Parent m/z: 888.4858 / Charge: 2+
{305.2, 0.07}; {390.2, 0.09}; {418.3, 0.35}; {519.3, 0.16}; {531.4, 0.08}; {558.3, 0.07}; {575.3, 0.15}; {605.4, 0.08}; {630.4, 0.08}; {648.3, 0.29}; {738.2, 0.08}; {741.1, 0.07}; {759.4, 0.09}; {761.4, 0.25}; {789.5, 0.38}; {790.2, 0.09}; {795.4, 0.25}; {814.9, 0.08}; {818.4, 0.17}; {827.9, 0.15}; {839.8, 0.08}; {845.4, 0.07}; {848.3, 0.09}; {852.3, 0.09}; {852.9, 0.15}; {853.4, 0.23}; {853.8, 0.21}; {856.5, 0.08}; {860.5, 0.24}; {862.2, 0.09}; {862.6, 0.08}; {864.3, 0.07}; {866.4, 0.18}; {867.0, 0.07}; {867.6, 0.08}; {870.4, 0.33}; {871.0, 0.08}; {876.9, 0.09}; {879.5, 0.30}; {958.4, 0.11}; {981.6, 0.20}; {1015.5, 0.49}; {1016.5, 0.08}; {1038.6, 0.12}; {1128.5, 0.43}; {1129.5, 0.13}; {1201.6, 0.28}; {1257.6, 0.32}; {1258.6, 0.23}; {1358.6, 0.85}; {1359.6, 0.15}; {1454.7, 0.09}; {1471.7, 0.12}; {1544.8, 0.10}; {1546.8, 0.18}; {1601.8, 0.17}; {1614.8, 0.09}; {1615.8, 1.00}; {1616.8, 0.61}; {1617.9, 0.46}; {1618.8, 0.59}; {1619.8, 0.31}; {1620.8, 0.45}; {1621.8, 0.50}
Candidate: (+304.21)-LTELGYGYGPVFR, probability 0.99
Calculated monoisotopic mass: 1774.9579 Da; Cleavages seen: 10 of 12; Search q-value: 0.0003; Neutral mass: 1774.957 Da
Ions assigned: y5 = 575.3, y6 = 738.2, y7 = 795.4, y8 = 958.4, y9 = 1015.5, y10 = 1128.5, y11 = 1257.6, y12 = 1358.6, b1 = 418.3, b2 = 519.3, b3 = 648.3, b4 = 761.4, b5 = 818.4, b6 = 981.6, b7 = 1038.6, b8 = 1201.6, b11 = 1454.7, b12 = 1601.8, y2-NH3 = 305.2, y5-NH3 = 558.3, b3-H2O = 630.4, a1 = 390.2, parent-H2O++ = 879.5, y9 13C = 1016.5, y10 13C = 1129.5, y12 13C = 1359.6

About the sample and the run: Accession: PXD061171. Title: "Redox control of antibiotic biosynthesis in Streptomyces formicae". Source species: Streptomyces formicae. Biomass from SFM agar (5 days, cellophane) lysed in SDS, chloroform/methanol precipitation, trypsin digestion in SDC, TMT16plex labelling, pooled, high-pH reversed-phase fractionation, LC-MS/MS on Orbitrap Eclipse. Conditions of this sample: material: whole-cell biomass; medium: SFM agar; time: 5 days growth. Proteolytic enzyme: trypsin. Tandem mass spectra were obtained on Orbitrap Eclipse by means of CID fragmentation. Fragment masses are of low resolution, good to about 0.5 m/z.